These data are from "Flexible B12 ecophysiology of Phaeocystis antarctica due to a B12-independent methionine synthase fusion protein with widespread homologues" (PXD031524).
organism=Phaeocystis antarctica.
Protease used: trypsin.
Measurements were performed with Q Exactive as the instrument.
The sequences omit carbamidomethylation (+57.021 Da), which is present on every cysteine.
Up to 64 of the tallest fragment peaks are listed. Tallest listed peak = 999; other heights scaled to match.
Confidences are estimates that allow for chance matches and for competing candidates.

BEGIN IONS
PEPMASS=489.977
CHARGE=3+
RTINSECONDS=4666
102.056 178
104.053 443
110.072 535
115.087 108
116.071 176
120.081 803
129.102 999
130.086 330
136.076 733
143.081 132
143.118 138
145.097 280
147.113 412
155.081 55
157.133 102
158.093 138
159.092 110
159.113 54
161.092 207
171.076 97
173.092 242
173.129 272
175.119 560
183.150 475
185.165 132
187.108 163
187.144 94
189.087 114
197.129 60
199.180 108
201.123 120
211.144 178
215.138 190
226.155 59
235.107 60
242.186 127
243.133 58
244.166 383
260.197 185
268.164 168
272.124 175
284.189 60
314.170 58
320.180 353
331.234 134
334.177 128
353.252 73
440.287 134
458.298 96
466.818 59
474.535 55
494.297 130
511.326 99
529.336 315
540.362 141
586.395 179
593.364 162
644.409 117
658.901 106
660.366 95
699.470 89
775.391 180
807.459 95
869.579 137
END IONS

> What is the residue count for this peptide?
Residue count: 14.

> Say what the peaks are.
147.113 is y1 +K, 244.166 is y2 +P, 586.395 is y5 +TLK, 699.470 is y6 +L, 869.579 is y8 +GL, 540.362 is y10++ +PL, 189.087 is b2 +TS, 129.102 is y1-H2O, 130.086 is y1-NH3, 226.155 is y2-H2O, 171.076 is b2-H2O, 272.124 is b3-H2O, 161.092 is a2

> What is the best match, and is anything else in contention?
TSTVPLGLLTLKPK [confident, 99%]

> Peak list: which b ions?
b2.

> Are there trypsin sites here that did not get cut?
Count: 0.

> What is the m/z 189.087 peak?
m/z 189.087 corresponds to b2, i.e. the first 2 residues (TS), charge 1+.

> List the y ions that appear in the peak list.
y1, y2, y5, y6, y8 and y10.